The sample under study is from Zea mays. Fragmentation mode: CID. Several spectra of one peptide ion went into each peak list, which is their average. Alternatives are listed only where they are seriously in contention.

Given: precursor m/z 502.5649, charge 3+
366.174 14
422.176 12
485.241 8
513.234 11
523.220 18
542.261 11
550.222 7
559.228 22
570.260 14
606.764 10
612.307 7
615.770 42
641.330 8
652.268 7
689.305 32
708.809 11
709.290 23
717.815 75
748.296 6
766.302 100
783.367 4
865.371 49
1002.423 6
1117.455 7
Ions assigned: {"y3 +SC[Carbamidomethyl]R": 422.18, "y4 +T": 523.22, "y5 +E": 652.27, "y6 +G": 709.29, "y7 +G": 766.30, "y8 +V": 865.37, "y9 +H": 1002.42, "y10 +D": 1117.46, "y10(2+)": 559.23, "y11(2+) +L": 615.77, "y12(2+) +F": 689.31, "y13(2+) +G": 717.82, "y7-H2O": 748.30, "y10-H2O(2+)": 550.22, "y11-H2O(2+)": 606.76, "y13-H2O(2+)": 708.81, "int. LDH": 366.17, "int. FLDH": 513.23}
Best match: AGFLDHVGGETSC[Carbamidomethyl]R
Match confidence: 99%
Not ruled out: none
PTMs: carbamidomethylation on C13
Calculated monoisotopic mass: 1504.6729 Da
Cleavages seen: 11 of 13
Residues the ladder does not order: S12-R14